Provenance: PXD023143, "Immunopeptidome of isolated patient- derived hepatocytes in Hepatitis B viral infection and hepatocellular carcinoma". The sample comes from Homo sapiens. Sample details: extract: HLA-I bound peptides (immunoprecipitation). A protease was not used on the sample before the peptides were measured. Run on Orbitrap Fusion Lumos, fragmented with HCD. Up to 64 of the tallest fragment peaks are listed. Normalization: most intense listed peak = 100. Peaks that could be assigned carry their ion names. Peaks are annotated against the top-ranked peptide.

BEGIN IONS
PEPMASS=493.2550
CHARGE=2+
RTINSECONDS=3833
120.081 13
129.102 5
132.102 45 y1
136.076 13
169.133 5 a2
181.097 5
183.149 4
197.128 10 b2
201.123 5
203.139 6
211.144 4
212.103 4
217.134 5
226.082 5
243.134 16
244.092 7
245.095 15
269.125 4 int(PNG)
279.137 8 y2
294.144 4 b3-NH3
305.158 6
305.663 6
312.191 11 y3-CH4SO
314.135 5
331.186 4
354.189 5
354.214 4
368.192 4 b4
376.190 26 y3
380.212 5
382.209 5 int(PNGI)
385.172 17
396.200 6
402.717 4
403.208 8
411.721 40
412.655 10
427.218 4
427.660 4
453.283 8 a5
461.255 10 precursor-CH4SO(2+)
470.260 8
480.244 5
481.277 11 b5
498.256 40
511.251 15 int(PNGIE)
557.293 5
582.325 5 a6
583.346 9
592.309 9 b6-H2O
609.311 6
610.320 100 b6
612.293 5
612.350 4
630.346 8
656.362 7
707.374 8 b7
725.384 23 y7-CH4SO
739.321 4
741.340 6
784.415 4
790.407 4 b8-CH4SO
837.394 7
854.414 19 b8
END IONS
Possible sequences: {"VPNGIEPM[Oxidation]L": "near certain, 99%"}
Matched intensity: 49% | Source protein: Cullin-5 (CUL5, Q93034) | Protein's organism: Homo sapiens | Measured neutral mass: 984.495 Da